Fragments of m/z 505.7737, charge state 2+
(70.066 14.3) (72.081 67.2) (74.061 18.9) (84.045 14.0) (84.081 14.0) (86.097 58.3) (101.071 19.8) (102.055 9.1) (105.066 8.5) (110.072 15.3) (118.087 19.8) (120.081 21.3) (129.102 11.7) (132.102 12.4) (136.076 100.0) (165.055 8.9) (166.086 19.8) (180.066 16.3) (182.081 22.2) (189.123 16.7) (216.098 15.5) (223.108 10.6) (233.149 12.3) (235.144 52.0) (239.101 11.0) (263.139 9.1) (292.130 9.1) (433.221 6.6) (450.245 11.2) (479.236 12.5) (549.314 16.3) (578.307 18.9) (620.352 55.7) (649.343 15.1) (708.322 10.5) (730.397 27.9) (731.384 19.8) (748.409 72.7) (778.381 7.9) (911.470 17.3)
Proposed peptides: {"VYQAVRQF": "almost certain, 99%"}
Formula: C47H71N13O12 | Calculated monoisotopic mass: 1009.5345 Da | Error: -1.6 ppm | Matched intensity: 57% | Bonds covered: 6 of 7 | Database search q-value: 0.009 | Protein: E3 ubiquitin-protein ligase TRIP12 (TRIP12, Q14669) | Location: 1359-1366 | Organism: Homo sapiens
Explained peaks: immonium V (72.08); immonium Q-NH3 (84.05); immonium Q (101.07); immonium F (120.08); immonium Y (136.08); y1 (166.09); a2 (235.14); b2 (263.14); YQ internal (292.13); y3-NH3 (433.22); y3 (450.25); y4 (549.31); y5 (620.35); y6-NH3 (731.38); y6 (748.41); y7 (911.47)

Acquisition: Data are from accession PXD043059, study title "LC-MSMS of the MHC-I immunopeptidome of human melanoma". Organism: Homo sapiens. Conditions of this sample: extract: MHC class I immunoprecipitated peptides. Digestion protocol: none (no protease). Note that the instrument was orbitrap.